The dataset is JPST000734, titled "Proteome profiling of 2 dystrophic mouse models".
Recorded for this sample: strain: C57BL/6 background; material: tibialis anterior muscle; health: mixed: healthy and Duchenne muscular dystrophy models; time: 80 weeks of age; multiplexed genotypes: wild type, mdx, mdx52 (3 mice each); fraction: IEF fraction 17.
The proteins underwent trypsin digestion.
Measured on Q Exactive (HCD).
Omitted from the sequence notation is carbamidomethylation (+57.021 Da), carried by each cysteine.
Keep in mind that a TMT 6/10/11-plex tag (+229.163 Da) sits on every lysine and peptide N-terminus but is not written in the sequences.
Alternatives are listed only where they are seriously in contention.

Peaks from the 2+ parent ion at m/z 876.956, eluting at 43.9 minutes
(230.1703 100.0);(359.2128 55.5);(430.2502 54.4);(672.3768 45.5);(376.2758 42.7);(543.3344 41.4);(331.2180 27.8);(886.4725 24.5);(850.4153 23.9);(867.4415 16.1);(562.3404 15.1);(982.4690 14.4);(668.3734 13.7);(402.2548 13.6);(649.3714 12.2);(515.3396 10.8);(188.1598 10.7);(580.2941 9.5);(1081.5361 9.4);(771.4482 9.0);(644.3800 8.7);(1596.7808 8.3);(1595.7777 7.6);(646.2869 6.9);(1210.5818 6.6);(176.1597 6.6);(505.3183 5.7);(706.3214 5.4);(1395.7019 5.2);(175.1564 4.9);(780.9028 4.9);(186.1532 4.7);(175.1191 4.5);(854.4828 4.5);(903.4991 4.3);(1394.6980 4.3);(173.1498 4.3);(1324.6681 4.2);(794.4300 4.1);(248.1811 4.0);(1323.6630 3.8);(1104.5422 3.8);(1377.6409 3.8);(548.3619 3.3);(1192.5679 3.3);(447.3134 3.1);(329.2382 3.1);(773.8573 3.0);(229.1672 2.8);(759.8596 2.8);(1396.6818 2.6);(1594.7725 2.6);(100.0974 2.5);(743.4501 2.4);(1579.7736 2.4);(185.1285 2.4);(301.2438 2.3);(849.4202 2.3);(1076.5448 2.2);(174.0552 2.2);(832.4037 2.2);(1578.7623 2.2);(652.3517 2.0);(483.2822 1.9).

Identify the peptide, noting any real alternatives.
EALEVDW[+31.9898]SGEK
Conf.: 90%

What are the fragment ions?
185.1285: AL internal; 230.1703: whole tag; 331.2180: a1; 359.2128: b1; 376.2758: y1; 402.2548: a2; 430.2502: b2; 505.3183: y2; 515.3396: a3; 543.3344: b3; 562.3404: y3; 644.3800: a4; 649.3714: y4; 672.3768: b4; 743.4501: a5; 771.4482: b5; 850.4153: y5-NH3; 867.4415: y5; 886.4725: b6; 982.4690: y6; 1076.5448: a7; 1081.5361: y7; 1104.5422: b7; 1192.5679: y8-H2O; 1210.5818: y8; 1323.6630: y9; 1324.6681: y9 13C; 1377.6409: b10; 1394.6980: y10; 1395.7019: y10 13C

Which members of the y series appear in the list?
y1, y2, y3, y4, y5, y6, y7, y8, y9 and y10.

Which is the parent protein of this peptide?
SUMO-activating enzyme subunit 1 (Sae1, Q9R1T2), residues 222 to 232.